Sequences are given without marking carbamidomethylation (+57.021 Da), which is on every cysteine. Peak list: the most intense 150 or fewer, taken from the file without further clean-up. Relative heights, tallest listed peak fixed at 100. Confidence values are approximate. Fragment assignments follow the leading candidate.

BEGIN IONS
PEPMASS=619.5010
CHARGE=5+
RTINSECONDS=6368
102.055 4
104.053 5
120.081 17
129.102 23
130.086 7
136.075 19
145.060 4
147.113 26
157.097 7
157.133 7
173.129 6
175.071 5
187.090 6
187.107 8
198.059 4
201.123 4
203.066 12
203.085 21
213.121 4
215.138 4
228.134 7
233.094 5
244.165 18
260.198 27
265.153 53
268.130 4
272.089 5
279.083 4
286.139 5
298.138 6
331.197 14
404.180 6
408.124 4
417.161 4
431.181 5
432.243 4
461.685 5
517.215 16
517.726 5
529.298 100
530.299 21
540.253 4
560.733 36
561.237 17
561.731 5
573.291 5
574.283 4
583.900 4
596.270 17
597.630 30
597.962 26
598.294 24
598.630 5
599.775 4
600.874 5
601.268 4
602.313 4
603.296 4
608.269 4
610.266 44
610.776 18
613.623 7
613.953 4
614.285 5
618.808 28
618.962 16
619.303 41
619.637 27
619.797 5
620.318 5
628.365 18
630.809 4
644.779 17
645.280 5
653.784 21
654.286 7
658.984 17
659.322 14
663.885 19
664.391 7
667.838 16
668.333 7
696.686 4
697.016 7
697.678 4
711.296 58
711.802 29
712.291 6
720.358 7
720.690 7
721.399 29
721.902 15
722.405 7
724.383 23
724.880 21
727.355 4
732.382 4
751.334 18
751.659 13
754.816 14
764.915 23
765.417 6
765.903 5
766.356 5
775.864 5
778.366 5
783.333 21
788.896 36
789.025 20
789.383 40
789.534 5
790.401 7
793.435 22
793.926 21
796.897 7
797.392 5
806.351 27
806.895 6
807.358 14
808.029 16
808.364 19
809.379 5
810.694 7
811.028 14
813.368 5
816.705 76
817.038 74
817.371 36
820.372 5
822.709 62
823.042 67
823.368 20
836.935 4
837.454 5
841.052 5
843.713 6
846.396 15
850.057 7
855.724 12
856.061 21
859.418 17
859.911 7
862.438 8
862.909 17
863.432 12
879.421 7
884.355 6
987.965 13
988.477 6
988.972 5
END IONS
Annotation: y1 +K = 147.113, y2 +P = 244.165, y3 +S = 331.197, y4 +T = 432.243, y5 +P = 529.298, y5^2 = 265.153, y6 +V = 628.365, y13^2 = 663.885, y14^2 +D = 721.399, y15^2 +S = 764.915, y16^2 +G = 793.435, y17^2 +S = 836.935, b2 +N[Deamidated]S = 203.066, b10^2 = 517.215, b11^2 +S = 560.733, b12^2 +V = 610.266, b13^2 +S = 653.784, b14^2 +D = 711.296, b15^2 +S = 754.816, b16^2 +G = 783.333, b18^2 +SD = 884.355, b23^3 = 751.334, b24^3 +L = 789.025, b25^3 +T = 822.709, b26^3 +V = 855.724, y1-H2O = 129.102, y1-NH3 = 130.086, y3-H2O^2 = 157.097, b3-H2O = 272.089, b12-H2O^2 = 601.268, b13-H2O^2 = 644.779, a2 = 175.071, internal SG = 145.060, internal TV-CO = 173.129, internal SV = 187.107, internal TV = 201.123, internal LT = 215.138, internal PTS-H2O = 268.130, internal PTS = 286.139, y5 M+1 = 530.299, b11^2 M+1 = 561.237, b13-H2O^2 M+1 = 645.280, b13^2 M+1 = 654.286, y13^2 M+1 = 664.391, b14^2 M+1 = 711.802, y14^2 M+1 = 721.902, y14^2 M+2 = 722.405, y15^2 M+1 = 765.417, b25^3 M+1 = 823.042, b26^3 M+1 = 856.061
Shortlist:
* N[Deamidated]SSRDSGRGDSVSDSGSDALRSGLTVPTSPK, 0.99
Formula: C122H205N41O53; Error: +2.6 ppm; Intensity explained: 44%; From protein: Programmed cell death protein 4 (PDCD4, Q53EL6); Position in protein: 66-96; Organism: Homo sapiens; Neutral mass: 3092.469 Da; Order not fixed by the main ion series: N1-S2, S3-D10, A19-G23

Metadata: The sample was obtained from Homo sapiens. Recorded for this sample: material: colorectal tissue, microdissected cells (FFPE); clinical group: normal mucosa. Digestion: trypsin. The experiment used HCD for fragmentation.